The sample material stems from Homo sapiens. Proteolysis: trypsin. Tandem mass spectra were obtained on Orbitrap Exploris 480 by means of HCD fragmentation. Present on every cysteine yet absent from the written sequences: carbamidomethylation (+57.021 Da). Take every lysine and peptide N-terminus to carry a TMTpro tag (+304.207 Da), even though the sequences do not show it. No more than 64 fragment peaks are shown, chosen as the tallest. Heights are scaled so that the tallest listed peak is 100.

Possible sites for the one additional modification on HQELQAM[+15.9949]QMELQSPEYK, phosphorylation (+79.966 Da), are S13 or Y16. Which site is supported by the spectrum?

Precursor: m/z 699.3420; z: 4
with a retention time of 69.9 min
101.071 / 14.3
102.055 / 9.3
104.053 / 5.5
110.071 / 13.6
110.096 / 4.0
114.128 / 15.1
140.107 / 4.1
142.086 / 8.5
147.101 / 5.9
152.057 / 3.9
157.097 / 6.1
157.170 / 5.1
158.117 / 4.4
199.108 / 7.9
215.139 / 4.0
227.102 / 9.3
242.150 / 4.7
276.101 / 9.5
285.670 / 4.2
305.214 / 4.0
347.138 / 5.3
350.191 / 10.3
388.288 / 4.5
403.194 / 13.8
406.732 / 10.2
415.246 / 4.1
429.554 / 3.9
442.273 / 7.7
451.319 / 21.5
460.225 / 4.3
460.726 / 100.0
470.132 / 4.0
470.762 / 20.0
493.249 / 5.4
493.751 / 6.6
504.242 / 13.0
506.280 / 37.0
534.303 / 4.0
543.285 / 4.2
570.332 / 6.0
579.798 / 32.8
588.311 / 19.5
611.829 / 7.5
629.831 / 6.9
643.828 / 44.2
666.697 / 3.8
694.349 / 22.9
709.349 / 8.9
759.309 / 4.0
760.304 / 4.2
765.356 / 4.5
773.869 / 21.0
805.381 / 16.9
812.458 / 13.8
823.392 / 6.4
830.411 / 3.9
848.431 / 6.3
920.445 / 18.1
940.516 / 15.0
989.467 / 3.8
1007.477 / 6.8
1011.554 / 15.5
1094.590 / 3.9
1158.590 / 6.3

The modification sits at Y16, so the peptide is HQELQAM[+15.9949]QMELQSPEY[+79.9663]K. Ion evidence (y4^2+ at 460.726, y2 at 694.349 and y4 at 920.445) fits Y16, not S13.

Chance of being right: 0.99
Ions assigned:
101.071: Q immonium
102.055: E immonium
104.053: M immonium
110.071: H immonium
199.108: int. PE-28
227.102: int. PE
242.150: int. LQ
276.101: int. M[+15.9949]Q
285.670: b2^2+
305.214: intact tag
347.138: int. QAM[+15.9949]
350.191: b3^2+
403.194: y3-18^2+
406.732: b4^2+
442.273: b1
451.319: y1
460.225: int. LQAM[+15.9949]
460.726: y4^2+
470.132: int. PEY[+79.9663]
470.762: b5^2+
504.242: y5^2+
506.280: b6^2+
570.332: b2
579.798: b7^2+
643.828: b8^2+
694.349: y2
709.349: b9^2+
765.356: b10-17^2+
773.869: b10^2+
805.381: y3-18
812.458: b4
823.392: y3
830.411: b11^2+
920.445: y4
940.516: b5
989.467: y5-18
1007.477: y5
1011.554: b6
1094.590: b7-64
1158.590: b7